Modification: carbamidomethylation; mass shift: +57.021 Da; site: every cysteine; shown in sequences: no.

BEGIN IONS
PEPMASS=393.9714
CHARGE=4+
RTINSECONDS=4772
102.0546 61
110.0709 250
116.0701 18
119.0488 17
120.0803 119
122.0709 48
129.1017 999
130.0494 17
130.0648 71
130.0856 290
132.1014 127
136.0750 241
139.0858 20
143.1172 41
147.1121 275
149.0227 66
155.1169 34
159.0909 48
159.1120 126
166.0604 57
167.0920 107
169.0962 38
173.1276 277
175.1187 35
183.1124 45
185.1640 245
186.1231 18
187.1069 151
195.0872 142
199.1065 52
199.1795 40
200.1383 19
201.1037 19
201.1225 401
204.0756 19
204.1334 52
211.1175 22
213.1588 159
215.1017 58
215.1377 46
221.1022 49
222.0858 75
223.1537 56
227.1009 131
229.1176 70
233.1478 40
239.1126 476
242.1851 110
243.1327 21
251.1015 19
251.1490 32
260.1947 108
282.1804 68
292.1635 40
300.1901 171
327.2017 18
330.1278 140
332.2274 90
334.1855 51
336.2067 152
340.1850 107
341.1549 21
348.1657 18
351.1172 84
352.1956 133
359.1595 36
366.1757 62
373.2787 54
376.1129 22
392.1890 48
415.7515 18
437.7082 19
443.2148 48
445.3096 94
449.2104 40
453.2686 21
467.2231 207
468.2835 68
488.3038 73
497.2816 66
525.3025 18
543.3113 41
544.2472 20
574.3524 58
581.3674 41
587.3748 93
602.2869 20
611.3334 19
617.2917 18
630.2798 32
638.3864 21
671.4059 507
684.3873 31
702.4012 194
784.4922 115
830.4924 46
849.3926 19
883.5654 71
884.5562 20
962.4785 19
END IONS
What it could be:
1) ITHIDYKDVDLLK: 99%
Modified residues: none; Calculated monoisotopic mass: 1571.8559 Da; Matched intensity: 38%; Measured neutral mass: 1571.856 Da; Peptide ends: one end was not made by the enzyme
Ions assigned: 147.1121 y1, 260.1947 y2, 373.2787 y3, 488.3038 y4, 587.3748 y5, 702.4012 y6, 830.4924 y7, 415.7515 y7++, 497.2816 y8++, 611.3334 y10++, 215.1377 b2, 352.1956 b3, 233.1478 b4++, 129.1017 y1-H2O, 130.0856 y1-NH3, 242.1851 y2-H2O, 684.3873 y6-H2O, 334.1855 b3-H2O, 330.1278 internal DVD, 366.1757 internal HID, 467.2231 internal THID, 110.0709 H immonium, 136.0750 Y immonium

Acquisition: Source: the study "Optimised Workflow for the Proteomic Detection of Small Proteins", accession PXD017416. This sample is of Bacillus subtilis subsp. subtilis str. 168 origin. Digested with trypsin. Peptide fragmentation: HCD.